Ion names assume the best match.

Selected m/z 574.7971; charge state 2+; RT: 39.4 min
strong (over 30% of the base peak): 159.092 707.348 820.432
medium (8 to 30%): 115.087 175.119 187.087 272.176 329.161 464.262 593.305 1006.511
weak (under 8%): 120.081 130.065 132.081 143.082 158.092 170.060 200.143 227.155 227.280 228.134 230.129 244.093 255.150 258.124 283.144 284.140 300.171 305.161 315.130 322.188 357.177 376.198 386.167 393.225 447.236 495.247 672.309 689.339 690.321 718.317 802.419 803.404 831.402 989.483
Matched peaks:
  115.087 a2
  120.081 imm. F
  143.082 b2
  158.092 y1-NH3
  159.092 imm. W
  175.119 y1
  228.134 internal IN
  230.129 internal AW-CO
  244.093 internal NE
  258.124 internal AW
  272.176 internal WI-CO
  300.171 internal WI
  305.161 y2-NH3
  315.130 internal NEA
  322.188 y2
  329.161 b3
  357.177 internal INE
  376.198 y3-NH3
  386.167 internal NEAA
  393.225 y3
  447.236 y4-NH3
  464.262 y4
  495.247 y8-NH3++
  593.305 y5
  689.339 y6-H2O
  690.321 y6-NH3
  707.348 y6
  802.419 y7-H2O
  803.404 y7-NH3
  820.432 y7
  989.483 y8-NH3
  1006.511 y8
Peptide: AAWINEAAFR
Probability: 99%
Modifications: none
Formula: C53H77N15O14
Calculated monoisotopic mass: 1147.5774 Da
Bonds covered: 8 of 9
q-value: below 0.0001
Measured neutral mass: 1147.580 Da

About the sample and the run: The enzyme used for digestion was trypsin. How were the ions fragmented? By HCD.